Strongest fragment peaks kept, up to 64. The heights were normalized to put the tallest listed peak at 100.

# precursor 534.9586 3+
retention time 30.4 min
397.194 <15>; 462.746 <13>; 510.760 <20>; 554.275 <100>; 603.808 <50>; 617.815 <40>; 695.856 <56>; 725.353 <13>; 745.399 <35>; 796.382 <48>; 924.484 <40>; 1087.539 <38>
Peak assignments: y6 725.353 | y7 796.382 | y8 924.484 | y8^2 462.746 | y9 1087.539 | y10^2 617.815 | y12^2 695.856 | y13^2 745.399
Putative peptide: IVGVFYKANEYATK
Assignment confidence: confident, 99%
PTMs: none
Chemical formula: C76H115N17O21
Mass error: +5.4 ppm
Bonds covered: 7 of 13
Measured neutral mass: 1601.854 Da

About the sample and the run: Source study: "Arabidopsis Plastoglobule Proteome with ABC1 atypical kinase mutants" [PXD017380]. Organism: Arabidopsis thaliana. Recorded for this sample: strain: Col-0; time: 2.5 weeks growth; medium: soil, 16 hour photoperiod. The peptides result from digestion with trypsin. Analysis was carried out on Q Exactive.